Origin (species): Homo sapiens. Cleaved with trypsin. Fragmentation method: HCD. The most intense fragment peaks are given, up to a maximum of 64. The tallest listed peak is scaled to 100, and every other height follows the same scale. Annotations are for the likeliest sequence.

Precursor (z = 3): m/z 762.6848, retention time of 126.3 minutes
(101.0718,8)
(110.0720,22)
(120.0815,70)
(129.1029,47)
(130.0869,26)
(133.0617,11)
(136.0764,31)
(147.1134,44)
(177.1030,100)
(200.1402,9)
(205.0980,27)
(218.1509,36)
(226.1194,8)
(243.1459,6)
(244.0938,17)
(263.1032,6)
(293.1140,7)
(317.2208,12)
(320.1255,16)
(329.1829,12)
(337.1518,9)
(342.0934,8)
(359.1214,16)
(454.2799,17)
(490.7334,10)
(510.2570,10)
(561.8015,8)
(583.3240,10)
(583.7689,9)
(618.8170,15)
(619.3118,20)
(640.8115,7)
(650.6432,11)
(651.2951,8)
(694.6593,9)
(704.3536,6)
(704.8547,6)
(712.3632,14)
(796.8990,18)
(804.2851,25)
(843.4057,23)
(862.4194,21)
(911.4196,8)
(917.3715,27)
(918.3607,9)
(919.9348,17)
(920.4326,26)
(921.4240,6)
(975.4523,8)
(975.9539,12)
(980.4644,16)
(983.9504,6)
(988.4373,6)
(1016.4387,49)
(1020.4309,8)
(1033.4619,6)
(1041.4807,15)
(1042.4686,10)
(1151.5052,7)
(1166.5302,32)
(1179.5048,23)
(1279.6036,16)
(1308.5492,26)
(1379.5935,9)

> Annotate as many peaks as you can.
| m/z | ion |
|---|---|
| 147.1134 | y1 |
| 317.2208 | y3 |
| 454.2799 | y4 |
| 583.3240 | y5 |
| 712.3632 | y6 |
| 843.4057 | y7 |
| 980.4644 | y8 |
| 490.7334 | y8++ |
| 1166.5302 | y10 |
| 583.7689 | y10++ |
| 1279.6036 | y11 |
| 704.3536 | y12++ |
| 796.8990 | y14++ |
| 862.4194 | y15++ |
| 919.9348 | y16++ |
| 1041.4807 | y18++ |
| 205.0980 | b2 |
| 320.1255 | b3 |
| 129.1029 | y1-H2O |
| 130.0869 | y1-NH3 |
| 911.4196 | y16-NH3++ |
| 975.4523 | y17-NH3++ |
| 177.1030 | a2 |
| 243.1459 | internal NK |
| 244.0938 | internal DQ |
| 263.1032 | internal FD |
| 359.1214 | internal DQD |
| 101.0718 | Q immonium |
| 110.0720 | H immonium |
| 120.0815 | F immonium |
| 704.8547 | y12++ 13C |
| 920.4326 | y16++ 13C |
| 975.9539 | y17-NH3++ 13C |

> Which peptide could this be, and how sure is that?
GFDQDMANKIGEHMEEHGIK - 99%

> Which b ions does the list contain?
b2 and b3.